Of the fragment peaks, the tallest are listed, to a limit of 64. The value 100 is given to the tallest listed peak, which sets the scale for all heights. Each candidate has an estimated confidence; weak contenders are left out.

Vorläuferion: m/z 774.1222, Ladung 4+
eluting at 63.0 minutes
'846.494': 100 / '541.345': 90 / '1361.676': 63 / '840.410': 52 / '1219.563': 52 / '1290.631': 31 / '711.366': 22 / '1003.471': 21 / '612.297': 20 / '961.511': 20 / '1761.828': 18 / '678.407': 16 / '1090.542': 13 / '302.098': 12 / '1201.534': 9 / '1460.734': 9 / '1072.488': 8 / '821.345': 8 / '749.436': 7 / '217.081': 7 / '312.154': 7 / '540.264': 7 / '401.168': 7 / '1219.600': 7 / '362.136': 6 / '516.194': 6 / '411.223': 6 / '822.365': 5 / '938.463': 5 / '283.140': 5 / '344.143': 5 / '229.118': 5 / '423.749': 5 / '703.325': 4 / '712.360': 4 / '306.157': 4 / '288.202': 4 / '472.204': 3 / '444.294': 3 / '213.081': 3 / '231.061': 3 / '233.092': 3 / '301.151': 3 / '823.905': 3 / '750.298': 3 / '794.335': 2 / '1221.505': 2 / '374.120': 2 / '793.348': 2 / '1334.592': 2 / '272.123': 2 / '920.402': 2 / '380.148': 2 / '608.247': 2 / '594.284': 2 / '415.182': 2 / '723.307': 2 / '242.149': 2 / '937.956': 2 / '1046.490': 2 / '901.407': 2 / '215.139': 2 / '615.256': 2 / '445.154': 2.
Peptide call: N(+0.98)GKPDVVEYSEIDDAVAAEEDPAHPGVLR [98%]
PTMs: deamidation on N1; Molecular formula: C133H205N35O50; Matched intensity: 90%; Cleavages seen: 20 of 28; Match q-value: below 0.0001; From protein: UDP-N-acetylglucosamine diphosphorylase (SMACR_12608, A0A8S9A7S6); Taxon: Sordaria macrospora; Precursor neutral mass: 3092.460 Da
Explained peaks: 846.494 [y_8] | 541.345 [y_5] | 1361.676 [y_13] | 840.410 [b_8] | 1219.563 [b_11] | 1290.631 [y_12] | 711.366 [b_7] | 1003.471 [b_9] | 612.297 [b_6] | 961.511 [y_9] | 1761.828 [y_17] | 678.407 [y_6] | 1090.542 [y_10] | 302.098 [int DDA] | 1201.534 [b_11-H2O] | 1460.734 [y_14] | 1072.488 [b_10-H2O] | 749.436 [y_7] | 217.081 [int SE] | 312.154 [int PDV] | 540.264 [int PDVVE] | 401.168 [int DDAV] | 1219.600 [y_11] | 411.223 [int PDVV] | 283.140 [b_3-H2O] | 344.143 [int IDD] | 229.118 [int VE] | 423.749 [y_8++] | 703.325 [int PDVVEY] | 306.157 [int PAH] | 288.202 [y_2] | 444.294 [y_4] | 231.061 [int DD] | 301.151 [b_3] | 823.905 [y_16++] | 374.120 [int EED] | 272.123 [int AAE] | 594.284 [b_6-H2O] | 415.182 [int IDDA] | 242.149 [int AVA] | 937.956 [y_18++] | 445.154 [int AEED]

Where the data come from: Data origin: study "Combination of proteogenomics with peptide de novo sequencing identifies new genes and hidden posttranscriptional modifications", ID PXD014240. The sample material stems from Sordaria macrospora. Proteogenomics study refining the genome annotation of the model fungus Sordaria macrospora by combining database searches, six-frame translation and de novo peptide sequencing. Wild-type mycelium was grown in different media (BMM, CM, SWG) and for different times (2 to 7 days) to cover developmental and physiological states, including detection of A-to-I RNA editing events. Sample conditions: strain: R19027 (wild type); genotype: wild type; genome: PRJNA391581; material: mycelium; time: 7 days; medium: BMM liquid medium; method: trypsin digestion, pH 8. Cleaved with trypsin.